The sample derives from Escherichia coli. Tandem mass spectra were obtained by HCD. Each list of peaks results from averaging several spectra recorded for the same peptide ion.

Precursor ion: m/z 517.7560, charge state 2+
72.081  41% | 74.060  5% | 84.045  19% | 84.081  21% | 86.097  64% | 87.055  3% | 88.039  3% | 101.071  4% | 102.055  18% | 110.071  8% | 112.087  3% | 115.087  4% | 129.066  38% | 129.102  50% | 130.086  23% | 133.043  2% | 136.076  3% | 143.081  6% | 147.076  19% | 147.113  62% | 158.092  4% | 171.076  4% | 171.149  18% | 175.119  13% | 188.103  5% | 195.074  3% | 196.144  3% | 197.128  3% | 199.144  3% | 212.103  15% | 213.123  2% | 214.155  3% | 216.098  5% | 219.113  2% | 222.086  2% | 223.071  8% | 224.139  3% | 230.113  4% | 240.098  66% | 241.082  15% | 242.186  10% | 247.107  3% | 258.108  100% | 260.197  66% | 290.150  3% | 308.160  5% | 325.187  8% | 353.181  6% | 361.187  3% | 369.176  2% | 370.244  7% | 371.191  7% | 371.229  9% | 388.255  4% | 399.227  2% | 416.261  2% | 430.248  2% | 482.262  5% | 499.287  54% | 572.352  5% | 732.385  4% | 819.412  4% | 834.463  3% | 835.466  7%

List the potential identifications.
NTSC[Carbamidomethyl]GVQLR
Posterior probability: 0.99
Also possible: n/a

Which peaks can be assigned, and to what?
72.081 immonium V | 74.060 immonium T | 84.045 immonium Q-NH3 | 86.097 immonium L/I | 87.055 a1 | 101.071 immonium Q | 112.087 immonium R-NH3 | 133.043 immonium C(cam) | 158.092 y1-NH3 | 175.119 y1 | 188.103 a2 | 216.098 b2 | 416.261 y3 | 572.352 y5 | 732.385 y6 | 819.412 y7

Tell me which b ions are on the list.
b2.

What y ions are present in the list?
y1, y3, y5, y6 and y7.